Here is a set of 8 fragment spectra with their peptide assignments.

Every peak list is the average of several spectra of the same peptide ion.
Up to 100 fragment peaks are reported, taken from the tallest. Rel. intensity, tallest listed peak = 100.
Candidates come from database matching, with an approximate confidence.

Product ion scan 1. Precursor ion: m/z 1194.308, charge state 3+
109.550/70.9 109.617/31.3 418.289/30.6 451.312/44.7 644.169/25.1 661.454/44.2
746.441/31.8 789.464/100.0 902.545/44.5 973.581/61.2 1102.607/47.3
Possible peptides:
1. (+304.21)-LEIELAEVEMPGLVSC(+57.02)VTEFGPSQPLK(+304.21) 0.90
Molecular formula: C146[13C]14H262N36[15N]2O49S2
Calculated monoisotopic mass: 3579.9030 Da
Ions assigned: 418.29 b_1 | 451.31 y_1 | 661.45 y_3 | 789.46 b_4 | 902.55 b_5 | 973.58 b_6 | 1102.61 b_7

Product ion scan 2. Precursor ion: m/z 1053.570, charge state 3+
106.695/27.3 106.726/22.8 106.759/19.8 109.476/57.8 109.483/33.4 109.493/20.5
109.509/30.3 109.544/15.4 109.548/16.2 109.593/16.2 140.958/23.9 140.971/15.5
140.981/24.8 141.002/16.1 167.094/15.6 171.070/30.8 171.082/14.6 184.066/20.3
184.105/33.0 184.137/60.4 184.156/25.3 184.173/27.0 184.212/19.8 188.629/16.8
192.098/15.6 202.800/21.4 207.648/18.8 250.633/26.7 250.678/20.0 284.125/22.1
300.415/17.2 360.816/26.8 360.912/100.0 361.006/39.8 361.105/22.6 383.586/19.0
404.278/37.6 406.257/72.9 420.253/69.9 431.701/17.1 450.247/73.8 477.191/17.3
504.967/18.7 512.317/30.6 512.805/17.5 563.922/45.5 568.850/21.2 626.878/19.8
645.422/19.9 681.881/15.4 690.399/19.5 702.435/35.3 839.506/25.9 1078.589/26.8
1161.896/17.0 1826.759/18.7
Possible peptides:
1. (+304.21)-VLQGHIALDQAVFPEGTPGFVLDGFAR 0.90
Molecular formula: C139[13C]7H224N37[15N]O40
Calculated monoisotopic mass: 3157.6867 Da
Ions assigned: 284.13 int. PEG | 404.28 b_1 | 420.25 b_5++ | 450.25 y_4 | 512.32 b_7++ | 568.85 b_8++ | 645.42 b_3 | 681.88 b_10-NH3++ | 690.40 b_10++ | 702.44 b_4 | 839.51 b_5 | 1078.59 y_10

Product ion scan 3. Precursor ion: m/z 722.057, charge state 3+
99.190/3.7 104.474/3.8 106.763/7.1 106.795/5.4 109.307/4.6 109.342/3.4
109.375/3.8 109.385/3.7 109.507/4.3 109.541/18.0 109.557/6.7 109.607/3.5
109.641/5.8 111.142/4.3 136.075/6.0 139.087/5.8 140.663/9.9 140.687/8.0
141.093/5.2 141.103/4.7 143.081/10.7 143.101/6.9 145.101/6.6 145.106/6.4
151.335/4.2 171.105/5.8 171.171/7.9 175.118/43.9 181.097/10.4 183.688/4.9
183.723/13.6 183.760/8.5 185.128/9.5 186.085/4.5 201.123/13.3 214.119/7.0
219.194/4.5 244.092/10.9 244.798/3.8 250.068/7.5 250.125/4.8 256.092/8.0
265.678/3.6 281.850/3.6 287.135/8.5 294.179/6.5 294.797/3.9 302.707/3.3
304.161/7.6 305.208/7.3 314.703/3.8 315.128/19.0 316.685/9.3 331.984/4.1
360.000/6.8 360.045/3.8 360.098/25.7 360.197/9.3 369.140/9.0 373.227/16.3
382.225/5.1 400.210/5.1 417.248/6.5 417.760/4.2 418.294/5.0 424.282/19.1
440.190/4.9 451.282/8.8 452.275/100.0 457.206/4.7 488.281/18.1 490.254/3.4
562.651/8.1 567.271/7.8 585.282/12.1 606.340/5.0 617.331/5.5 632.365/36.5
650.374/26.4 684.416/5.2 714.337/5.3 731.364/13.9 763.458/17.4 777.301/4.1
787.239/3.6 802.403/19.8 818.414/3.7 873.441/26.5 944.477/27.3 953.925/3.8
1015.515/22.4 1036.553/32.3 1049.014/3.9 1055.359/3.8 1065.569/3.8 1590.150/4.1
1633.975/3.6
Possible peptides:
1. (+304.21)-FPTLASDIAAAANEALER 0.99
Molecular formula: C88[13C]7H154N25[15N]O31
Calculated monoisotopic mass: 2163.1479 Da
Ions assigned: 143.08 int. AA | 175.12 y_1 | 185.13 int. LA | 186.09 int. AN | 214.12 int. AAA | 244.09 int. NE | 287.14 y_2-NH3 | 304.16 y_2 | 305.21 cleaved tag | 315.13 int. ANE | 400.21 y_3-NH3 | 417.25 y_3 | 424.28 a_1 | 452.28 b_1 | 488.28 y_4 | 585.28 int. PTLASD | 617.33 y_5 | 632.37 b_3-H2O | 650.37 b_3 | 714.34 y_6-NH3 | 731.36 y_6 | 763.46 b_4 | 802.40 y_7 | 873.44 y_8 | 944.48 y_9 | 1015.52 y_10 | 1036.55 b_7

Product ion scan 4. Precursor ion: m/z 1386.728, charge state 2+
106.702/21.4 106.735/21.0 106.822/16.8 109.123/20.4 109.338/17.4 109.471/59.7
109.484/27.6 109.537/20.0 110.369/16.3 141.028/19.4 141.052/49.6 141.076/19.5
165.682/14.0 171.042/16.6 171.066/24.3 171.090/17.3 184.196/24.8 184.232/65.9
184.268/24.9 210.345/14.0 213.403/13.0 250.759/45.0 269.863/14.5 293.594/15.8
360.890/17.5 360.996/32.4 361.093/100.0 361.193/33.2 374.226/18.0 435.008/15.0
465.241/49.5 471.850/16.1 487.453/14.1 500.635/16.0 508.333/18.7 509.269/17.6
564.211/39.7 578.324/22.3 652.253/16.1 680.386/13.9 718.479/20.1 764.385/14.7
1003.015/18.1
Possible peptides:
1. (+304.21)-C(+57.02)IWGQGDGSTIPVYDTPIGK(+304.21) 0.90
Molecular formula: C110[13C]14H194N30[15N]2O37S
Calculated monoisotopic mass: 2771.4414 Da
Ions assigned: 465.24 b_1 | 508.33 y_2 | 578.32 b_2 | 718.48 y_4 | 764.39 b_3

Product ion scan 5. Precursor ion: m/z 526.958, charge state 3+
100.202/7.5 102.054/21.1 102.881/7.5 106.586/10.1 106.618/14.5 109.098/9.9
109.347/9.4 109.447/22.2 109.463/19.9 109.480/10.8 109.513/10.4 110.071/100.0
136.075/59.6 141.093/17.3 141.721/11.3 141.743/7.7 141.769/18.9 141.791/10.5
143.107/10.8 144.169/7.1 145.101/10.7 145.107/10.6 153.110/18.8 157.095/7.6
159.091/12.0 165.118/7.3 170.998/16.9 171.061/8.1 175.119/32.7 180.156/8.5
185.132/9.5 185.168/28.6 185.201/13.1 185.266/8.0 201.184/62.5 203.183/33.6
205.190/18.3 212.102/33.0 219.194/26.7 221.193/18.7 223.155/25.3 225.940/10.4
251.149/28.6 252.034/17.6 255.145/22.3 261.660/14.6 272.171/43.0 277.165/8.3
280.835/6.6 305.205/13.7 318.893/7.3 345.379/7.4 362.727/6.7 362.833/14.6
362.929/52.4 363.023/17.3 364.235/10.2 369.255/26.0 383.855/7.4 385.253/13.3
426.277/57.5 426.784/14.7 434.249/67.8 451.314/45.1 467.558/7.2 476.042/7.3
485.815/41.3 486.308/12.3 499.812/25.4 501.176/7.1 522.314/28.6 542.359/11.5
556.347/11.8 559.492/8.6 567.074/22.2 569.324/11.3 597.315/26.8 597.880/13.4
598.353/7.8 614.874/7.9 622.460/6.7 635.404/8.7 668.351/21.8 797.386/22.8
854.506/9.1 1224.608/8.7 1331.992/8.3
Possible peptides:
1. (+304.21)-EYAEFLHLPR 0.99
Molecular formula: C67[13C]7H111N18[15N]O19
Calculated monoisotopic mass: 1577.8509 Da
Ions assigned: 102.05 immonium E | 110.07 immonium H | 136.08 immonium Y | 175.12 y_1 | 255.15 y_2-NH3 | 261.66 y_4++ | 272.17 y_2 | 364.24 int. LHL | 385.25 y_3 | 434.25 b_1 | 522.31 y_4 | 569.32 a_2 | 597.32 b_2 | 635.40 y_5 | 668.35 b_3 | 797.39 b_4

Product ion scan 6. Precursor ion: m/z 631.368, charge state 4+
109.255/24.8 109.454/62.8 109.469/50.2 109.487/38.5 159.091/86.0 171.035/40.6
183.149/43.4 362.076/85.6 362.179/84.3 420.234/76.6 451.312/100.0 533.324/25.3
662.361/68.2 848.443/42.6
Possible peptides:
1. (+304.21)-DIQ(+0.98)WLQTITNMPILVK(+304.21) 0.90
Molecular formula: C102[13C]14H192N26[15N]2O31S
Calculated monoisotopic mass: 2521.4439 Da
Ions assigned: 159.09 immonium W | 420.23 b_1 | 451.31 y_1 | 533.32 b_2 | 662.36 b_3 | 848.44 b_4

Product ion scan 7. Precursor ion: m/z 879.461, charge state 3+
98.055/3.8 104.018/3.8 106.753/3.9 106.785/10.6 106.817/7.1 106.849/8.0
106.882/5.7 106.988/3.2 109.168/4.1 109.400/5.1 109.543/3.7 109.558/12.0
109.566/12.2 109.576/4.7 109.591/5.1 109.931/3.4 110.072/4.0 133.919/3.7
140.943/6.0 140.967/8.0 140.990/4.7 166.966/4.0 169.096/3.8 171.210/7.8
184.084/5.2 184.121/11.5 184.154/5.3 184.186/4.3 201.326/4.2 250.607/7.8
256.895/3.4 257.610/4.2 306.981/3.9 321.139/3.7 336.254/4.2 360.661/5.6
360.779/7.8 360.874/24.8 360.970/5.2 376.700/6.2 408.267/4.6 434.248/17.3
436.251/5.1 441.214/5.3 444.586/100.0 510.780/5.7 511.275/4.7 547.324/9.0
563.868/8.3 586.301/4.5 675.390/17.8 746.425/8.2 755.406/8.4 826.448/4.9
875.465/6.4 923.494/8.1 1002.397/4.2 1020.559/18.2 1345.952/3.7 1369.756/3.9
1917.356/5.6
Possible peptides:
1. (+304.21)-ELQAEQNNSNLAPPAAVATHTR 0.90
Molecular formula: C104[13C]7H182N35[15N]O38
Calculated monoisotopic mass: 2635.3621 Da
Ions assigned: 110.07 immonium H | 434.25 b_1 | 436.25 int. PPAAV | 510.78 y_10++ | 511.28 int. PAAVAT | 547.32 b_2 | 675.39 b_3 | 746.43 b_4 | 755.41 y_7 | 826.45 y_8 | 875.47 b_5 | 923.49 y_9 | 1020.56 y_10

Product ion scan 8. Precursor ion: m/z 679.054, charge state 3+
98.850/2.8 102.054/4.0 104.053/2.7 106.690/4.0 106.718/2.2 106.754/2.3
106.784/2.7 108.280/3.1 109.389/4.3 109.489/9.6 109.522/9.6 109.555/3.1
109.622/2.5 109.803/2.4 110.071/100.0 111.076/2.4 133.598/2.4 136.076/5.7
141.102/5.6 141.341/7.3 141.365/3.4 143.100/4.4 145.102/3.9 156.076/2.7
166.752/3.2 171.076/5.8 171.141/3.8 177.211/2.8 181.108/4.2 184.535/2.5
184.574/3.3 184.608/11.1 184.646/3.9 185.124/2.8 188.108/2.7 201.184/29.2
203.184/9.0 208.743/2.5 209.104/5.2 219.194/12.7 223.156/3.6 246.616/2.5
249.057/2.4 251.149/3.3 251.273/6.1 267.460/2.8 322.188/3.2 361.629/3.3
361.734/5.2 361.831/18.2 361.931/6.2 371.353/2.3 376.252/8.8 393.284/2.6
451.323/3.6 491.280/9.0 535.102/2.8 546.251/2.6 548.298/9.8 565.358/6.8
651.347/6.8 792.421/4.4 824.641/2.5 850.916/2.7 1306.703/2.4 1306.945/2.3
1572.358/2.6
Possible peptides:
1. (+304.21)-ADGMIAHLASLAEK(+304.21) 0.90
Molecular formula: C75[13C]14H151N23[15N]2O26S
Calculated monoisotopic mass: 2034.1393 Da
Ions assigned: 102.05 immonium E | 104.05 immonium M | 110.07 immonium H | 111.08 immonium H iso1 | 322.19 int. IAH | 376.25 b_1 | 451.32 y_1 | 491.28 b_2 | 548.30 b_3 | 792.42 b_5

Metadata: Taxon: Arabidopsis thaliana. The fragmentation method was HCD.